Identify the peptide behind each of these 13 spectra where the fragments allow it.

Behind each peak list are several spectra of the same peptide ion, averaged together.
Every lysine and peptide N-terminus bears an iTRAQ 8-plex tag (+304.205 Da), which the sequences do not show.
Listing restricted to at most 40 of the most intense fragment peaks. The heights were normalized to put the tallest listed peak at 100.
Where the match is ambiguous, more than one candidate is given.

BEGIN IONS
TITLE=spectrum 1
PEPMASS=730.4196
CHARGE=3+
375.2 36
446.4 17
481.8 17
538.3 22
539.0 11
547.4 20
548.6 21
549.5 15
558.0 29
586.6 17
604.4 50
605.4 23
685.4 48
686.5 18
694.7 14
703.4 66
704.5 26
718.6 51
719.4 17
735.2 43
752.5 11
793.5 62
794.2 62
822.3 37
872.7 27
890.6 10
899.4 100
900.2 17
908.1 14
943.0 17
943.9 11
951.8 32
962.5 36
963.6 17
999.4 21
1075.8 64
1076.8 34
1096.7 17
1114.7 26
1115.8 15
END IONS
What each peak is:
y3	375.2
y4	446.4
y5	547.4
b3	548.6
y12++	558.0
y6	604.4
y6 isotope	605.4
b12++	694.7
y7	703.4
y7 isotope	704.5
b13-H2O++	735.2
b14++	793.5
b15++	822.3
b16++	872.7
b17-H2O++	899.4
b17++	908.1
b18++	951.8
b7	962.5
b7 isotope	963.6
b19-H2O++	999.4
b8	1075.8
b8 isotope	1076.8
y12	1114.7
y12 isotope	1115.8
Proposed sequence: TAATLAELPAGSVVGTASLR
Match confidence: 0.90

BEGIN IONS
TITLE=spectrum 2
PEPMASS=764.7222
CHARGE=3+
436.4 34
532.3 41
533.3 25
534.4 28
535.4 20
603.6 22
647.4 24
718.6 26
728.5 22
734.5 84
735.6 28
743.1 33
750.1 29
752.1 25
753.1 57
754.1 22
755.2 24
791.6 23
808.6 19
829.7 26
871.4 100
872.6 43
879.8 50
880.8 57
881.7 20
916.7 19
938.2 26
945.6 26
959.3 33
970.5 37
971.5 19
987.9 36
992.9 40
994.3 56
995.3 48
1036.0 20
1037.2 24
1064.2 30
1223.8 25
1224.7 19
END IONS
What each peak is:
y8++	436.4
y5	532.3
b3	534.4
y6	647.4
b5	718.6
y7	734.5
y7 isotope	735.6
y8	871.4
y16++	879.8
b14++	880.8
b15++	938.2
b7	945.6
y18++	959.3
y9	970.5
y9 isotope	971.5
b16++	987.9
b9	1223.8
b9 isotope	1224.7
Proposed sequence: AGTPSLNYDVVHSDNVGSR
Match confidence: 0.99

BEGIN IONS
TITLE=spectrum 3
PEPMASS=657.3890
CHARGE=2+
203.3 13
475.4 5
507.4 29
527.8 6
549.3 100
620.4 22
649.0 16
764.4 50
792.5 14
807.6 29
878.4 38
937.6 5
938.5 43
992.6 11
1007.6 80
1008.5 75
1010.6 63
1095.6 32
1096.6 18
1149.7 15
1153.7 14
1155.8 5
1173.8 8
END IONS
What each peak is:
b2	507.4
b5	792.5
y5	807.6
y6	938.5
Proposed sequence: AMVDAAK
Match confidence: 0.90

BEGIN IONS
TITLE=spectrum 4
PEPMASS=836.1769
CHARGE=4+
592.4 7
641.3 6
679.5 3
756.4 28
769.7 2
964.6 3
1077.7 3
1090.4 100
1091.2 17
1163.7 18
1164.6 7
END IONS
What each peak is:
b3	592.4
b4	679.5
y16++ or y24+++	756.4
y20++	964.6
y23++	1090.4
b10 or b23++	1163.7
Proposed sequence: GMVSSGGPVSPGPVYPGGRPGAGGLMPGMPGTR
Match confidence: 0.60

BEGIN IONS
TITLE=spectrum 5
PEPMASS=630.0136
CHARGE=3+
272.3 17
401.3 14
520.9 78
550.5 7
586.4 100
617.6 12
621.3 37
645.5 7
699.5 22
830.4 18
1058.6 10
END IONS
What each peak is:
y2	272.3
y3	401.3
b7-H2O++	520.9
y5	586.4
y6	699.5
y7	830.4
b7	1058.6
Proposed sequence: SINPQTIMLGQEPR
Match confidence: 0.90

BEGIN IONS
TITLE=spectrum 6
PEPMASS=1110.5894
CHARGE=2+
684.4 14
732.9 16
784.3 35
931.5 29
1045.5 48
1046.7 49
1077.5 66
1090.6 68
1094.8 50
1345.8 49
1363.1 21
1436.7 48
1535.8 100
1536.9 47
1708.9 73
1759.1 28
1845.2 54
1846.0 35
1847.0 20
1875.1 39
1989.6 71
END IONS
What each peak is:
b5	784.3
b6	931.5
b7	1045.5
y12	1436.7
y13	1535.8
y13 isotope	1536.9
b13	1759.1
y16	1845.2
y16 isotope	1846.0
Proposed sequence: AHGDVFNVFLQILDDGR
Match confidence: 0.90

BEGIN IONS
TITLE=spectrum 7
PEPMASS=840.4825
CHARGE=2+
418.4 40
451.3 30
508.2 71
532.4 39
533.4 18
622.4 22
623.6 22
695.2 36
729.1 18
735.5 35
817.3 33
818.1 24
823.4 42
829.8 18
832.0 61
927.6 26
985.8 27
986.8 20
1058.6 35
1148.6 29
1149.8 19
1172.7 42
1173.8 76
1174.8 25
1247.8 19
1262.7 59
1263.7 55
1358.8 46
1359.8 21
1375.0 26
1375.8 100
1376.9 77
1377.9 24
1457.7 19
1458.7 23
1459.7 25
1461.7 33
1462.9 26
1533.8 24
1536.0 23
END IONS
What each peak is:
b1	418.4
y1	451.3
y2	508.2
b2	532.4
b2 isotope	533.4
y3	622.4
y4	735.5
b5-H2O	927.6
b6	1058.6
y7	1148.6
y7 isotope	1149.8
b7	1172.7
y8	1262.7
y8 isotope	1263.7
Proposed sequence: LNYSYLNGK
Match confidence: 0.99

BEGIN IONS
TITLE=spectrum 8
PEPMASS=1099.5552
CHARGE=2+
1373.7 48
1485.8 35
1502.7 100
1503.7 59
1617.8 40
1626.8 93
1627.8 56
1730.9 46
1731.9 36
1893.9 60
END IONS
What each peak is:
y12	1373.7
y13	1502.7
y13 isotope	1503.7
y14	1617.8
b11	1626.8
b11 isotope	1627.8
y15	1730.9
y15 isotope	1731.9
b14-NH3	1893.9
Proposed sequence: YLDESENWGLDVANLR
Match confidence: 0.90

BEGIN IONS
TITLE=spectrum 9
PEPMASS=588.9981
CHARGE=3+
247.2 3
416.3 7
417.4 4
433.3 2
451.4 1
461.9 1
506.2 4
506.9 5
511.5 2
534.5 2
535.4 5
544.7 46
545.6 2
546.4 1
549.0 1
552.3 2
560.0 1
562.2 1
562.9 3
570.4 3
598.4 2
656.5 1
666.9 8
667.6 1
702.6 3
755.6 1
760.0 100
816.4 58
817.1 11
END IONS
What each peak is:
y2	247.2
b9++	562.9
y5	570.4
b10++	598.4
b11++	666.9
b13++	760.0
b14++	816.4
Proposed sequence: GPAPLSLALAHADID
Match confidence: 0.90

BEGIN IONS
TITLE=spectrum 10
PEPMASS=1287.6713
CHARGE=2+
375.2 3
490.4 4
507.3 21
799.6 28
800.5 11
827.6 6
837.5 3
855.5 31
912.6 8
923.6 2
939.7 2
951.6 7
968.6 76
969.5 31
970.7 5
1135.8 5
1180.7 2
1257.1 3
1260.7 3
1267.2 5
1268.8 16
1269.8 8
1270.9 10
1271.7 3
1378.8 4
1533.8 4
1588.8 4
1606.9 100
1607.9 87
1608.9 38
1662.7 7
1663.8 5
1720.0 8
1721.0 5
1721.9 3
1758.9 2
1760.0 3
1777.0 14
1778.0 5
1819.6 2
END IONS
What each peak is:
y3	375.2
y4	490.4
b2	507.3
y7	799.6
y7 isotope	800.5
a5	827.6
b5-H2O	837.5
b5	855.5
y8	912.6
b6-NH3	951.6
b6	968.6
b6 isotope	969.5
y12-NH3	1378.8
b11	1533.8
y14-H2O	1588.8
y14	1606.9
y14 isotope	1607.9
b12	1662.7
b12 isotope	1663.8
y15	1720.0
y15 isotope	1721.0
b13-NH3	1758.9
b13-NH3 isotope	1760.0
Proposed sequence: SDSNFIPNQPEEIPVIDLSR
Match confidence: 0.90

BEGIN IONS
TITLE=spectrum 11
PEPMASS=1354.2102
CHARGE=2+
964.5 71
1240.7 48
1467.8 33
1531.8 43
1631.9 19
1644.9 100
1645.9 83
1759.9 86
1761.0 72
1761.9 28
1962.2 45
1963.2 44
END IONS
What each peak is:
y8	964.5
y10	1240.7
b10	1467.8
y12	1531.8
y13	1644.9
y13 isotope	1645.9
y14	1759.9
y14 isotope	1761.0
y16	1962.2
y16 isotope	1963.2
Proposed sequence: SLLQSDDLYQYILETSVYPR
Match confidence: 0.90

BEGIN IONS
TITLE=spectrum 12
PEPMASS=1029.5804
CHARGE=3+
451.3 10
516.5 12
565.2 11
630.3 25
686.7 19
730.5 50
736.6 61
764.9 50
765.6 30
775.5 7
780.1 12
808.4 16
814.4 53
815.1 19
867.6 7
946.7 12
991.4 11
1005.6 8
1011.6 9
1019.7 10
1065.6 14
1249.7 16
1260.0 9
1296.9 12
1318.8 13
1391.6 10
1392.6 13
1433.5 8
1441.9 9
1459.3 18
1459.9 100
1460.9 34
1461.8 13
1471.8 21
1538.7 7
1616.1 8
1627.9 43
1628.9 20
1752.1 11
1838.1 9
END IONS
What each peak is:
y1	451.3
b8++	516.5
b2	565.2
b10++	630.3
y11++	730.5
b12++	736.6
b13++	764.9
y12++	780.1
y13++	808.4
b14++ or b5-H2O	814.4
y7-H2O	1005.6
y17-H2O++	1019.7
y9	1249.7
y11-H2O	1441.9
y11	1459.9
y11 isotope	1460.9
b12	1471.8
y13	1616.1
b14	1627.9
b14 isotope	1628.9
b16	1838.1
Proposed sequence: EMPIGGAALDLVGVPLPEETISAAK
Match confidence: 0.90

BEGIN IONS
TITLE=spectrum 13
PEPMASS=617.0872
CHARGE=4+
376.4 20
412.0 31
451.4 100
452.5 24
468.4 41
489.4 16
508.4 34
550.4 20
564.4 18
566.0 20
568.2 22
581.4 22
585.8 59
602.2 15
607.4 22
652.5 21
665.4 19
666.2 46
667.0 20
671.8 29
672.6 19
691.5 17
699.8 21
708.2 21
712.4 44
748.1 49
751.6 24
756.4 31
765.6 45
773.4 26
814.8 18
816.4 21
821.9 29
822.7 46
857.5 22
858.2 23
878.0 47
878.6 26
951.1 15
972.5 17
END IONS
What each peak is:
y1	451.4
y1 isotope	452.5
b2	489.4
b8++	607.4
b3	652.5
b4	751.6
y11++ or b5	822.7
b12++	857.5
y12++	858.2
b14++	972.5
Proposed sequence: LAYVALDYEQ(+0.98)ELETAK
Match confidence: 0.99

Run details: Origin (species): Arabidopsis thaliana. Fragmentation used: CID. MS2 resolution: low (0.5 m/z tolerance).